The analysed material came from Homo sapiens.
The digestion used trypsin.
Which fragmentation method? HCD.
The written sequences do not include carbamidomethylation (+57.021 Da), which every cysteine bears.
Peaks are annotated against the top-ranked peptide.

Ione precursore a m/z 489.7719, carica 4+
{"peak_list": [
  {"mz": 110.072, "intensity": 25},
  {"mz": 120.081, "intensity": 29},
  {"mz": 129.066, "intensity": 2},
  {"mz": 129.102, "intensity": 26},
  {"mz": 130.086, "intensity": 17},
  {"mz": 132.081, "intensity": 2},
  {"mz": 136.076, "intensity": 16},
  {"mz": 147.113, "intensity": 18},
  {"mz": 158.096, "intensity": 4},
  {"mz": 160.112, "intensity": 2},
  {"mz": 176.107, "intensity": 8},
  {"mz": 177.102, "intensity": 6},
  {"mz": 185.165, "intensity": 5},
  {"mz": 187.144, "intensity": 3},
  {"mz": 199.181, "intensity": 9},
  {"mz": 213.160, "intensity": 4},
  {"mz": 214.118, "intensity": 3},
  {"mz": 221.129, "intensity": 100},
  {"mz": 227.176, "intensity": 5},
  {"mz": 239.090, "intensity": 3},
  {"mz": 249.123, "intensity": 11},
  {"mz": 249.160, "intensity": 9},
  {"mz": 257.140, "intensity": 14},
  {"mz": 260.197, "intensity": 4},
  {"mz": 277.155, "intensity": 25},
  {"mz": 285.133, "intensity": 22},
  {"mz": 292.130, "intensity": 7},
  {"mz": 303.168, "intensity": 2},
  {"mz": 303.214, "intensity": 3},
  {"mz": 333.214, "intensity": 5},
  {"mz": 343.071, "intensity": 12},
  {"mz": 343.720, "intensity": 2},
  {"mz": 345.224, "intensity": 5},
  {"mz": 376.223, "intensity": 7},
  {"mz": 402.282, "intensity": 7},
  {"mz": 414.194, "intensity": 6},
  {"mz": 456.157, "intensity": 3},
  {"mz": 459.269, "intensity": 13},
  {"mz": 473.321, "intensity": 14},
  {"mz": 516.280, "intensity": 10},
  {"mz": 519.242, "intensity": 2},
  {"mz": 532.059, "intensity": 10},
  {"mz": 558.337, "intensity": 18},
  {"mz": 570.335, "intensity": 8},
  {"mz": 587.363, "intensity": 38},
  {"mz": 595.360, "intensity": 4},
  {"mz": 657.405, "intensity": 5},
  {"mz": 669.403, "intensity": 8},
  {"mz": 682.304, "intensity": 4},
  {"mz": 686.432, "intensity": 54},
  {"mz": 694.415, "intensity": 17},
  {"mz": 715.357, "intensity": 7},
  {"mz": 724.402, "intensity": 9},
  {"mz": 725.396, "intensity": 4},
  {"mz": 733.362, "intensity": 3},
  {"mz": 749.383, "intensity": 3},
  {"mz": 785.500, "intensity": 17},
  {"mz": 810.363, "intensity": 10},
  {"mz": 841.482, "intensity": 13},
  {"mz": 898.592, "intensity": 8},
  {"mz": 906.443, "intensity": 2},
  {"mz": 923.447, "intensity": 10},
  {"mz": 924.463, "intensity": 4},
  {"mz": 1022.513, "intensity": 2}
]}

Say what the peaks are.
147.113 = y1, 303.214 = y2, 402.282 = y3, 473.321 = y4, 587.363 = y5, 686.432 = y6, 343.720 = y6++, 785.500 = y7, 898.592 = y8, 595.360 = y10++, 249.123 = b2, 129.102 = y1-H2O, 130.086 = y1-NH3, 570.335 = y5-NH3, 669.403 = y6-NH3, 221.129 = a2, 185.165 = internal LV-CO, 213.160 = internal LV, 214.118 = internal VN, 292.130 = internal YQ, 303.168 = internal SSK, 120.081 = F immonium, 136.076 = Y immonium

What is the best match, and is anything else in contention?
- TFSSKSEYQLVVNAVRK (probable, 90%)

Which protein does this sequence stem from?
Suppressor of cytokine signaling 3 (SOCS3, O14543), residues 24 to 40.

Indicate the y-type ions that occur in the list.
y1, y2, y3, y4, y5, y6, y7, y8 and y10.

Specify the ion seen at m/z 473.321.
Assignment for m/z 473.321: y4, i.e. the last 4 residues (AVRK), charge 1+.

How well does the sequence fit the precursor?
Computed m/z 489.7692, giving +5.5 ppm error.